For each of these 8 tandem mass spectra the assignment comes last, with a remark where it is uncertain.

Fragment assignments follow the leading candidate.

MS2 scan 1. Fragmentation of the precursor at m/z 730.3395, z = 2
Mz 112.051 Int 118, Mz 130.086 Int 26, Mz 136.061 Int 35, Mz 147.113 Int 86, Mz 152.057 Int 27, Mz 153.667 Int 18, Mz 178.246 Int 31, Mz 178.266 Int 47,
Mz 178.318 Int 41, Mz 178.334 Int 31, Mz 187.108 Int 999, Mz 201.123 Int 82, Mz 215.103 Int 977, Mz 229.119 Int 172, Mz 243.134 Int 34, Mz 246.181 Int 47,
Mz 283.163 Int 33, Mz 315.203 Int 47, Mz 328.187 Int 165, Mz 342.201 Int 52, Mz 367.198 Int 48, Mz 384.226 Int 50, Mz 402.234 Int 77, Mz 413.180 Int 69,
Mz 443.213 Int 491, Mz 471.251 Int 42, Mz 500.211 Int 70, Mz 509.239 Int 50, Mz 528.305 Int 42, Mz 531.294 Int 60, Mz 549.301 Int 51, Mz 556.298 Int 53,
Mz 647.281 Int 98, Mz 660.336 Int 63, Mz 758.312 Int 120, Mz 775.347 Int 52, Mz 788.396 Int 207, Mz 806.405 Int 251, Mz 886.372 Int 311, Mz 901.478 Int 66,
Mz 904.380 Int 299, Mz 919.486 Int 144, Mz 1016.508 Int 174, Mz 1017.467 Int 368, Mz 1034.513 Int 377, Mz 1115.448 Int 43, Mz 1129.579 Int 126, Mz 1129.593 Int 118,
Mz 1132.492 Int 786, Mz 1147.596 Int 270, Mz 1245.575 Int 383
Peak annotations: y1+ +K = 147.113, y2+ +V = 246.181, y3+ +S(ph) = 413.180, y4+ +S = 500.211, y5+ +F = 647.281, y7+ +EQ = 904.380, y8+ +I = 1017.467, y8++ = 509.239, y9+ +D = 1132.492, y10+ +L = 1245.575, b2+ +DV = 215.103, b3+ +L = 328.187, b4+ +D = 443.213, b5+ +I = 556.298, y1-NH3+ = 130.086, y3-H3PO4+ = 315.203, y4-H3PO4+ = 402.234, y5-H3PO4+ = 549.301, y6-NH3+ = 758.312, y7-H3PO4+ = 806.405, y7-H2O+ = 886.372, y8-H3PO4+ = 919.486, y9-H3PO4+ = 1034.513, y10-H3PO4+ = 1147.596, a2+ = 187.108, a5+ = 528.305, internal-LD-CO = 201.123, internal-LD = 229.119, internal-IE = 243.134, internal-LDI = 342.201
Top candidate: DVLDIEQFSS(ph)VK [98%]
Species: Exaiptasia diaphana

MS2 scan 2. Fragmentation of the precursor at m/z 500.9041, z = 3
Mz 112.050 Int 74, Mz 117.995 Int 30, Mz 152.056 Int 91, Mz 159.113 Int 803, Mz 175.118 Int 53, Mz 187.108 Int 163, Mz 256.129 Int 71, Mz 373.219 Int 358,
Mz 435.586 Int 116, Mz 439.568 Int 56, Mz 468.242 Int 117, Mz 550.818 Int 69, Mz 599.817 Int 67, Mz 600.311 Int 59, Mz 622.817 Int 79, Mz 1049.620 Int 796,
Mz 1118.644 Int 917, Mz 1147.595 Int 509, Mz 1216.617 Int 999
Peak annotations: y1+ +R = 175.118, y3+ +PT = 373.219, y9+ = 1147.595, b2+ +SV = 187.108, y9-H3PO4+ = 1049.620, y10-H3PO4+ = 1216.617, b3-H3PO4+ = 256.129, a2+ = 159.113, p-H3PO4+++ = 468.242
Top candidate: SVS(ph)PIRQLS(ph)PTR [90%]
Species: Exaiptasia diaphana

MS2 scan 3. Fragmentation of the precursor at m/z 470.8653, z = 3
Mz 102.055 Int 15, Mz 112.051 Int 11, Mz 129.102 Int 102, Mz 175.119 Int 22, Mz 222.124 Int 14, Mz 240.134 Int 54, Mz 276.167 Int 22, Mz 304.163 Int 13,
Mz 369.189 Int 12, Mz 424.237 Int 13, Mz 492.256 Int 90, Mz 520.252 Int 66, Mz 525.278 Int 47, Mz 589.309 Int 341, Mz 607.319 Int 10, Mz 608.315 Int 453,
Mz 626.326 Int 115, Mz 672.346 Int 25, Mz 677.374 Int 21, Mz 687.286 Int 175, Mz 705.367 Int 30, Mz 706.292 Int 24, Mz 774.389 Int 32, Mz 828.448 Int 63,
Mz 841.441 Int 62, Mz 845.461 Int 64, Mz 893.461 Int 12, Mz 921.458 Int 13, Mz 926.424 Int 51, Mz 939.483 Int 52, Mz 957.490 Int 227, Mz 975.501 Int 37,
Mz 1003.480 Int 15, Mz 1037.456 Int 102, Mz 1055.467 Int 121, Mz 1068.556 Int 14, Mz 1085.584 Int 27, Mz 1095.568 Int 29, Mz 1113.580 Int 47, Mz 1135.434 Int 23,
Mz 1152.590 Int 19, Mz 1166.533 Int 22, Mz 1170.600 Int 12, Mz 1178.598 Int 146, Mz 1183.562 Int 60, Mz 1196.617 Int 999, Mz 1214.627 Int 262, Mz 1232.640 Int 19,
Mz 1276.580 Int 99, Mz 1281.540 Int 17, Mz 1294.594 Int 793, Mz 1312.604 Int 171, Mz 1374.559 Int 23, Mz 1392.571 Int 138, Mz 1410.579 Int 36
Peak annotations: y1+ +R = 175.119, y2+ +T = 276.167, y5+ +PS(ph)F = 687.286, y9+ = 1281.540, y4-H3PO4+ = 492.256, y5-H3PO4+ = 589.309, y7-H3PO4+ = 926.424, y8-H3PO4+ = 1055.467, y9-H3PO4+ = 1183.562, b2-H2O+ = 240.134, b4-H2O+ = 525.278, b5-H3PO4+ = 626.326, b5-H2O+ = 706.292, a1+ = 102.055, p+ = 1410.579
Top candidate: EKERT(ph)PS(ph)FTR [98%]
Species: Exaiptasia diaphana

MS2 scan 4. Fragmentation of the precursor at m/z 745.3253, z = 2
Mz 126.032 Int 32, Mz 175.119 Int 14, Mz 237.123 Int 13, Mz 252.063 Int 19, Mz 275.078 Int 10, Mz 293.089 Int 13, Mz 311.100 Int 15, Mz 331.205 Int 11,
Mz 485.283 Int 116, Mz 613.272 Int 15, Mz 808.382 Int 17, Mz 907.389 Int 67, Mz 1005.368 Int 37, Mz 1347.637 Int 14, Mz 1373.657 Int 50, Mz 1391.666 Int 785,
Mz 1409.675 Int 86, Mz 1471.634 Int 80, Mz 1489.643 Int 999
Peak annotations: y1+ +R = 175.119, y3+ +GV = 331.205, y5+ +PG = 485.283, y7+ +RS(ph) = 808.382, y12++ = 613.272, b9+ = 1005.368, b9-H3PO4+ = 907.389, a2+ = 237.123, p+ = 1489.643
Top candidate: TYTSGGDRS(ph)PGGVR [90%]
Species: Exaiptasia diaphana

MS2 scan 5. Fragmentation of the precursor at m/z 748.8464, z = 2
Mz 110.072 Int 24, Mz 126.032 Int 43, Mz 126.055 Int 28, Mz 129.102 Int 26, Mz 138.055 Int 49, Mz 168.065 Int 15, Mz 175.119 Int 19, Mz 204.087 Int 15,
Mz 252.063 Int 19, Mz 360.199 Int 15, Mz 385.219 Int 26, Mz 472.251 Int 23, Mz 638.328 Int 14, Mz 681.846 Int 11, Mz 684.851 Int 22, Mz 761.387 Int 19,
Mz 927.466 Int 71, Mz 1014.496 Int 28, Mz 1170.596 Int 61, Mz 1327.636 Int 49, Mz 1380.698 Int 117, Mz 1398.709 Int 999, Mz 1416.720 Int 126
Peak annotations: y1+ +R = 175.119, y4+ +GAG = 360.199, y8+ = 761.387, b3+ +VER = 385.219, b4+ +S = 472.251, y10-H3PO4+ = 927.466, y11-H3PO4+ = 1014.496, y12-H3PO4+ = 1170.596, b6-H3PO4+ = 638.328
Top candidate: VERSPS(ph)STNVGAGR [80%] / VERS(ph)PSSTNVGAGR [5%]
Localization is not certain.
Species: Exaiptasia diaphana

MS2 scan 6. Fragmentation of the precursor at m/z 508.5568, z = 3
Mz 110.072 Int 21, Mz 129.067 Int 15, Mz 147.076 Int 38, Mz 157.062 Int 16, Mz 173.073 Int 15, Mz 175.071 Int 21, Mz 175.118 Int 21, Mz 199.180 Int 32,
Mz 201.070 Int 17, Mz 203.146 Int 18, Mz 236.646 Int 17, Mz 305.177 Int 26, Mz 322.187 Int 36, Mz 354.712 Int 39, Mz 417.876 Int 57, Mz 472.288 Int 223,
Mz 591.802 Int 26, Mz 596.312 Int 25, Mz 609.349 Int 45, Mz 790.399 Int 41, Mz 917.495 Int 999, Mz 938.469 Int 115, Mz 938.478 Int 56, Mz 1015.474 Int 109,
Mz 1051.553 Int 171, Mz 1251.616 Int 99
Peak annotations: y1+ +R = 175.118, y4+ +PTV = 472.288, y4++ = 236.646, y5+ +H = 609.349, y5++ = 305.177, y6++ +V = 354.712, y8+ +DD = 938.469, y9+ +I = 1051.553, y10++ +M = 591.802, b2+ +SS = 175.071, y11-H3PO4+ = 1251.616, b2-H2O+ = 157.062, a2+ = 147.076, imm H = 110.072
Top candidate: SSS(ph)MIDDVHPTVR [80%] / SS(ph)SMIDDVHPTVR [10%] / S(ph)SSMIDDVHPTVR [10%]
Localization is not certain.
Species: Exaiptasia diaphana

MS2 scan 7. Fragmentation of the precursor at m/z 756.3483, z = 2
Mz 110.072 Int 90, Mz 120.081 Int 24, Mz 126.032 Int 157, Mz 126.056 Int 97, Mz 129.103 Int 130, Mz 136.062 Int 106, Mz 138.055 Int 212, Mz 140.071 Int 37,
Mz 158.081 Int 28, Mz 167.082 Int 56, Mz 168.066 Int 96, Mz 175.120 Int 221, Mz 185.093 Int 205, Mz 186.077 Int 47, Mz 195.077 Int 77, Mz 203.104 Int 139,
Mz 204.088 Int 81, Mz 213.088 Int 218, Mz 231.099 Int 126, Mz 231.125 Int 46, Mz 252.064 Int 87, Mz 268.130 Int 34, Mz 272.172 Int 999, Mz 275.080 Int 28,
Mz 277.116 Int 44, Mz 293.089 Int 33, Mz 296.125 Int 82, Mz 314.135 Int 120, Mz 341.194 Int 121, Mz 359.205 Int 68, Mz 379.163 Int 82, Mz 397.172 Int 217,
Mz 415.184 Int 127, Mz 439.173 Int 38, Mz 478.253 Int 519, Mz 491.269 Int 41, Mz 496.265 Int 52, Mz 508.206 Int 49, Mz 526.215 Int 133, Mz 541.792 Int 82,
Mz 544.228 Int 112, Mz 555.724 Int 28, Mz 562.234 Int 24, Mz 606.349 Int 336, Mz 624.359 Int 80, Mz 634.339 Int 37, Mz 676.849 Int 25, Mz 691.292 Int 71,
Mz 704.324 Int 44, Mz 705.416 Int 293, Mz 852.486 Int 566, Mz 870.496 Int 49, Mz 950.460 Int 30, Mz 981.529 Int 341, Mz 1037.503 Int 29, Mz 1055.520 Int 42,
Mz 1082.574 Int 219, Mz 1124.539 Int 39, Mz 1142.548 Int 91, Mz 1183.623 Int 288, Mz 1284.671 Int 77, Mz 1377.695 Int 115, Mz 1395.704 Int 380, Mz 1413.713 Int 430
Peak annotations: y1+ +R = 175.120, y2+ +P = 272.172, y3+ +S(ph) = 439.173, y5+ +KH = 704.324, y7+ +FV = 950.460, b2+ +ET = 231.099, b5+ +TTE = 562.234, y3-H3PO4+ = 341.194, y4-H3PO4+ = 478.253, y5-H3PO4+ = 606.349, y6-H3PO4+ = 705.416, y7-H3PO4+ = 852.486, y8-H3PO4+ = 981.529, y8-H3PO4++ = 491.269, y9-H3PO4+ = 1082.574, y9-H3PO4++ = 541.792, y10-H3PO4+ = 1183.623, y11-H3PO4+ = 1284.671, b2-H2O+ = 213.088, b3-H2O+ = 314.135, b4-H2O+ = 415.184, b5-H2O+ = 544.228, b6-H2O+ = 691.292, b9-H2O+ = 1055.520, b10-H3PO4+ = 1142.548, a2+ = 203.104, imm H = 110.072, imm F = 120.081
Top candidate: ETTTEFVKHS(ph)PR [99%]
Species: Exaiptasia diaphana

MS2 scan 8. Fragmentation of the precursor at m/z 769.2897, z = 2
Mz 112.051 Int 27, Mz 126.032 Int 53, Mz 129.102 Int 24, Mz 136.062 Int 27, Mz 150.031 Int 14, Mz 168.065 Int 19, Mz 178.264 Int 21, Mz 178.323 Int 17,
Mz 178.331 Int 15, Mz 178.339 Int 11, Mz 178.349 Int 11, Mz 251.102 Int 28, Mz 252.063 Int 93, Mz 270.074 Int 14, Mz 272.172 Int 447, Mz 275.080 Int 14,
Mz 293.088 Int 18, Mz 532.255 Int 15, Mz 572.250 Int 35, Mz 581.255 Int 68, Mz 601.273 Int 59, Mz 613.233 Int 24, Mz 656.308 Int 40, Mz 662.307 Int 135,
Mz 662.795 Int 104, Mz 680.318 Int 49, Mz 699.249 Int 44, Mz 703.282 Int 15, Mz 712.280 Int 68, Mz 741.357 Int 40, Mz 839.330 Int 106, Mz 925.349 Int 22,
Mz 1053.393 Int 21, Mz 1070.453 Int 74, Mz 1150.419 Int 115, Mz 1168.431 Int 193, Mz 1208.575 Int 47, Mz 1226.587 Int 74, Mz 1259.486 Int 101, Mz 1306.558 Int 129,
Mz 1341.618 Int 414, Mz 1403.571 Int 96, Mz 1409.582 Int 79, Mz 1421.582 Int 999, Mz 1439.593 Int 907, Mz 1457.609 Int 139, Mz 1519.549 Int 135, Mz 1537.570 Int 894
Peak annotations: y2+ +PR = 272.172, y5+ +SSS(ph) = 613.233, y7+ +PE = 839.330, y10+ +PRS(ph) = 1259.486, b4+ = 532.255, b5+ +S(ph) = 699.249, b7+ +PE = 925.349, y7-H3PO4+ = 741.357, y10-H3PO4++ = 581.255, y11-H3PO4++ = 662.795, b5-H3PO4+ = 601.273, b10-H3PO4+ = 1168.431, a2+ = 251.102, p+ = 1537.570
Top candidate: DYPRS(ph)PESSS(ph)PR [95%]
Species: Exaiptasia diaphana

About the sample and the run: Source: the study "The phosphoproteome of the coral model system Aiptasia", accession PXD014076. The sample was obtained from Exaiptasia diaphana. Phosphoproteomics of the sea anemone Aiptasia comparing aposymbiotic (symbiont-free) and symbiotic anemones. Protein digestion was performed with trypsin. Multiply charged fragments may be listed at their singly charged m/z, since the data were charge-deconvoluted.